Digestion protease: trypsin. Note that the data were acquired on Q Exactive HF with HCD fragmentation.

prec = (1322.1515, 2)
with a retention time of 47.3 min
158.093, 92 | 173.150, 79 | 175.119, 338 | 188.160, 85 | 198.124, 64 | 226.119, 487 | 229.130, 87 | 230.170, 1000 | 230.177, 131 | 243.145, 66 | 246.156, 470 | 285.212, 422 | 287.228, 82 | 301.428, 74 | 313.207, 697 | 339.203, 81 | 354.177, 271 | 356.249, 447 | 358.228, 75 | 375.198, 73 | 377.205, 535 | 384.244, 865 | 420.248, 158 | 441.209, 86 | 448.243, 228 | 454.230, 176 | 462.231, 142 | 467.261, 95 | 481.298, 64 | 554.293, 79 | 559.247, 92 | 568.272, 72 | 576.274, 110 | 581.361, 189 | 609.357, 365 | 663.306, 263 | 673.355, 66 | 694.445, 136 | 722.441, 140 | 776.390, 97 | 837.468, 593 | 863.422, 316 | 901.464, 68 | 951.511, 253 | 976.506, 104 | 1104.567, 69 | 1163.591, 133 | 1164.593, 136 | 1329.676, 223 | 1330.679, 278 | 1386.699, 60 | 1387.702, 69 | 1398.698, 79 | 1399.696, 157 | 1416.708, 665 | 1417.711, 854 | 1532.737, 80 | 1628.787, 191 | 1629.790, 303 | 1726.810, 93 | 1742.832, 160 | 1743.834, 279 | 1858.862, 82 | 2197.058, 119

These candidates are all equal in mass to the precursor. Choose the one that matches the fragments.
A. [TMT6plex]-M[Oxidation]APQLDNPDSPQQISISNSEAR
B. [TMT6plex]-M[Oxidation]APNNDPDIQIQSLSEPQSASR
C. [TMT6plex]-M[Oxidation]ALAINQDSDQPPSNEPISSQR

Option A. Totals of matched b and y ions: 18 for A, 3 for B and 3 for C.

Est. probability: 99%
Labelled peaks:
cleaved tag: 230.17
b2-CH4SO: 384.24
y13 isotope: 1417.71
y13: 1416.71
b6-CH4SO: 837.47
b1: 377.21
y2: 246.16
b4-CH4SO: 609.36
y1: 175.12
y8: 863.42
y15 isotope: 1629.79
y16 isotope: 1743.83
y12 isotope: 1330.68
internal-PQQ: 354.18
y6: 663.31
b7-CH4SO: 951.51
b2: 448.24
y12: 1329.68
y15: 1628.79
internal-PQLD: 454.23
y16: 1742.83
a2: 420.25
y4: 462.23
b5-CH4SO: 722.44
b9-CH4SO isotope: 1164.59
b9-CH4SO: 1163.59
y5: 576.27
y9: 976.51
y7: 776.39
internal-PQQI: 467.26
y1-NH3: 158.09
y5-NH3: 559.25
y2-NH3: 229.13
internal-SPQQ: 441.21
internal-PQL: 339.20
internal-PQQIS: 554.29
y13-H2O: 1398.70
y3: 375.20
internal-PQLDN: 568.27
y10: 1104.57
b6: 901.46
b4: 673.36
b3-CH4SO: 481.30